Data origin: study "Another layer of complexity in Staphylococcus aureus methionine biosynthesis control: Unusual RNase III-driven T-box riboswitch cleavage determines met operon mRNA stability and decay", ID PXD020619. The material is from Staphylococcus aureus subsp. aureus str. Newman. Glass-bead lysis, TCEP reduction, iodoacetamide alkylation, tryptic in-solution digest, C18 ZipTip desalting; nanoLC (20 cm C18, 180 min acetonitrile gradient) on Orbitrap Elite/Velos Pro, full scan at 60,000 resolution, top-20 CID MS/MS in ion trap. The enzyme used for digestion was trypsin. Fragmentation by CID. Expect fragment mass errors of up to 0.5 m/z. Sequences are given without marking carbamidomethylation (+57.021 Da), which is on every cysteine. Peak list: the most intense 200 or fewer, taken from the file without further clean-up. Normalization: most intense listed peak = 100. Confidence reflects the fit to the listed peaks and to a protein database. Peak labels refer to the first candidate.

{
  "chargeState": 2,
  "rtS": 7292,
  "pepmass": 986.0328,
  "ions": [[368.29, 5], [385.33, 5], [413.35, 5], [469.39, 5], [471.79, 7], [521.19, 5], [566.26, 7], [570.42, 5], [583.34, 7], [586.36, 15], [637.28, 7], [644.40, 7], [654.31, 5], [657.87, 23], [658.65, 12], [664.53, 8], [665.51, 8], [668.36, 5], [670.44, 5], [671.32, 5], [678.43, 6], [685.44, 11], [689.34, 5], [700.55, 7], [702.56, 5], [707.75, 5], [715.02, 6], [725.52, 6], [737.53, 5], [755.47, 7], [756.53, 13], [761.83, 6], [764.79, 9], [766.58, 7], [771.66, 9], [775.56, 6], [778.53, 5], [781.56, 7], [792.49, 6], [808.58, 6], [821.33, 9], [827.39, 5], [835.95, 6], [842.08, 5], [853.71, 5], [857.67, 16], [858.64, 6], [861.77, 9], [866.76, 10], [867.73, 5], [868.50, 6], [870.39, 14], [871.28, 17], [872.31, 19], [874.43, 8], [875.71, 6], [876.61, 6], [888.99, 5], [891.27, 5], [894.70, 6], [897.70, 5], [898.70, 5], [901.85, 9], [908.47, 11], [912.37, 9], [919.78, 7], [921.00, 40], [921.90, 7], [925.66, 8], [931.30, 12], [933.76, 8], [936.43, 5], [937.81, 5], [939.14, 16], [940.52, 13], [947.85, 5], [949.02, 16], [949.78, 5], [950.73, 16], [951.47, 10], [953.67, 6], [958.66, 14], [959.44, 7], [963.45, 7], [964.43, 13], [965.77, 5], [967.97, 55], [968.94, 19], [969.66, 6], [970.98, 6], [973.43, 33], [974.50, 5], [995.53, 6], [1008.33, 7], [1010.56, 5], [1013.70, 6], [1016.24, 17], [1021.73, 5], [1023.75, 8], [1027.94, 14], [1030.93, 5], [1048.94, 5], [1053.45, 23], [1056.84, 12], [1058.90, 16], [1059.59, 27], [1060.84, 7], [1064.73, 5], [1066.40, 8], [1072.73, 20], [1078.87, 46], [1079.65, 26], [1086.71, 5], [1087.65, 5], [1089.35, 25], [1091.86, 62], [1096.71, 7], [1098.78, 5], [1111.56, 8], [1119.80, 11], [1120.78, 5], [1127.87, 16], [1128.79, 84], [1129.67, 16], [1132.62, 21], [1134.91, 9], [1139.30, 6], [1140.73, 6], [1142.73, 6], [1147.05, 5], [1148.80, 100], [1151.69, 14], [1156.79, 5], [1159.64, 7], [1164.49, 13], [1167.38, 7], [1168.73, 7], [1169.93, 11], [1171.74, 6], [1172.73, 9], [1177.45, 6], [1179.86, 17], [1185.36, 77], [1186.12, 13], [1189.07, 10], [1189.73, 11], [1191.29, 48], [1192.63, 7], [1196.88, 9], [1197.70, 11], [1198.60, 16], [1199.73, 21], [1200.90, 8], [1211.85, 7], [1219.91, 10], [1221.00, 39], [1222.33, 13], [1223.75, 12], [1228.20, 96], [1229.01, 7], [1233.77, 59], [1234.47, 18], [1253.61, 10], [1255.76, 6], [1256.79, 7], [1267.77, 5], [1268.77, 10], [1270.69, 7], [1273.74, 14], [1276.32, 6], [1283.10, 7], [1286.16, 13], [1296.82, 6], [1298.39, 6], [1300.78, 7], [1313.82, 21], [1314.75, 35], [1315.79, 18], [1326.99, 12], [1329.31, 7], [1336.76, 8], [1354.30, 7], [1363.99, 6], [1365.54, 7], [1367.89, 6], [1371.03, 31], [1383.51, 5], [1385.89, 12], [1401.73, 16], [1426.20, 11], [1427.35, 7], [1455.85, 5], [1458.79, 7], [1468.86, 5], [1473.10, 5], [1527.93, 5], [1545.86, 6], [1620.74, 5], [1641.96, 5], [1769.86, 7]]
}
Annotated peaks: 586.36: y5 | 685.44: y6 | 756.53: y7 | 857.67: y8 | 958.66: y9 | 1059.59: y10 | 1172.73: y11 | 1273.74: y12 | 1401.73: y13 | 570.42: b6 | 912.37: b9 | 1013.70: b10 | 1385.89: b14 | 1545.86: b15 | 668.36: y6-NH3 | 940.52: y9-H2O | 1255.76: y12-H2O | 368.29: b4-H2O | 781.56: b8-H2O | 995.53: b10-H2O | 1197.70: b12-H2O | 1198.60: b12-NH3 | 1268.77: b13-H2O | 670.44: a7 | 858.64: y8 iso1
Best hit: SVQAIAQTLTTTAVCGLAR(+10)
Assignment confidence: likely
Close rivals: none
Observed mass: 1970.051 Da